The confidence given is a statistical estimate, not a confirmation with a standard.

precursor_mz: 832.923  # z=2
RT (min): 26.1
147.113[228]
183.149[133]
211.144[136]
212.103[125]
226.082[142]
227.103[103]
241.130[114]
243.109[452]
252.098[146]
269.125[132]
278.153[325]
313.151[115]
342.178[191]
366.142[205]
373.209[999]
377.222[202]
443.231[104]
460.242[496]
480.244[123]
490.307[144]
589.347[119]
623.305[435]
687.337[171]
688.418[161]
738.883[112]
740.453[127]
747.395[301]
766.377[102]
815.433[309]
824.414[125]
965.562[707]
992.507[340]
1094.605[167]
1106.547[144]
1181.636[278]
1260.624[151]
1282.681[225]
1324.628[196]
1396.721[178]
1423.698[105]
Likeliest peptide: (cam)-NPNTSEPQHLLVMK (40%)
Measured neutral mass: 1663.831 Da
Identified fragments:
147.113[228] <y1>
183.149[133] <unknown>
211.144[136] <unknown>
212.103[125] <int(PN)>
226.082[142] <unknown>
227.103[103] <int(EP)>
241.130[114] <a2>
243.109[452] <unknown>
252.098[146] <b2-17>
269.125[132] <b2>
278.153[325] <y2>
313.151[115] <int(PNT)>
342.178[191] <unknown>
366.142[205] <b3-17>
373.209[999] <unknown>
377.222[202] <y3>
443.231[104] <unknown>
460.242[496] <unknown>
480.244[123] <unknown>
490.307[144] <y4>
589.347[119] <int(PQHLL)>
623.305[435] <unknown>
687.337[171] <unknown>
688.418[161] <int(PQHLLV)>
738.883[112] <y13-17^2+>
740.453[127] <y6>
747.395[301] <y13^2+>
766.377[102] <unknown>
815.433[309] <unknown>
824.414[125] <p-17^2+>
965.562[707] <y8>
992.507[340] <unknown>
1094.605[167] <y9>
1106.547[144] <unknown>
1181.636[278] <y10>
1260.624[151] <unknown>
1282.681[225] <y11>
1324.628[196] <unknown>
1396.721[178] <y12>
1423.698[105] <unknown>

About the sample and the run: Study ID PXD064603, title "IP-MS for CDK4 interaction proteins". The sample was taken from Homo sapiens. The sample: strain: HEK-293T; material: cells; genotype: Flag empty vector; treatment: anti-Flag immunoprecipitation; time: 48 h after transfection; extract: Flag M2-agarose pull-down, SDS-PAGE. Digestion of the proteins employed trypsin. Which instrument and fragmentation? Orbitrap Fusion Lumos and HCD.